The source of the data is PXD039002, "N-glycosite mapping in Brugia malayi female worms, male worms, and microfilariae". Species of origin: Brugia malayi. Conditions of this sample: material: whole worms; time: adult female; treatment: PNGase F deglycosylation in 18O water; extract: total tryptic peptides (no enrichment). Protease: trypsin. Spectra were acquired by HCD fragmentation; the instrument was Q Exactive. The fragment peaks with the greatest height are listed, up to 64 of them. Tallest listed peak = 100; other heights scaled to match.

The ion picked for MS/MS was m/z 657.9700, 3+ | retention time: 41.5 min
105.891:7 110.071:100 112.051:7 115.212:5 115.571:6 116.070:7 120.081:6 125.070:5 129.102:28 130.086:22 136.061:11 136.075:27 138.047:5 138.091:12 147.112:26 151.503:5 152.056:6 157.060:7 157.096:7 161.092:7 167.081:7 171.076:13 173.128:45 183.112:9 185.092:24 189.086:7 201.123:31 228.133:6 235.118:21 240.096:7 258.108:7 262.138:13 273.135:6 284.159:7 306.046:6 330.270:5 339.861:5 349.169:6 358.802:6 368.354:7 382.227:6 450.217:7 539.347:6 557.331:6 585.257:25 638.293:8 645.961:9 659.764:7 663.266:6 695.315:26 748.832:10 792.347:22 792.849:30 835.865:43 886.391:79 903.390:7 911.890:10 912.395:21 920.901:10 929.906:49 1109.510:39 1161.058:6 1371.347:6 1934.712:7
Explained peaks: 147.112 y1+, 262.138 y2+, 349.169 y3+, 450.217 y4+, 638.293 y6+, 695.315 y7+, 1109.510 y11+, 748.832 y14++, 792.347 y15++, 835.865 y16++, 886.391 y17++, 929.906 y18++, 201.123 b2+, 129.102 y1-H2O+, 130.086 y1-NH3+, 920.901 y18-H2O++, 183.112 b2-H2O+, 284.159 b3-H2O+, 173.128 a2+, 157.096 int. VG, 161.092 int. ST-CO, 167.081 int. PS-H2O, 171.076 int. ST-H2O, 185.092 int. PS, 189.086 int. ST, 235.118 int. HP, 110.071 Imm-H, 136.075 Imm-Y, 792.849 y15++ isotope
Plausible peptides:
#1 ISTSSSYHPSMVGSTTSDK, 99%
Modifications: none
Chemical formula: C81H130N22O33S
Calculated mass: 1970.8891 Da
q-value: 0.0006
From protein: Major antigen (Bma-lfi-1.2, A0A4E9EQ38)
Location: 2113-2131
Taxon: Brugia malayi
Termini: one end was not made by the enzyme
Residues whose order the peaks leave open: S6-H8, P9-V12, S14-T15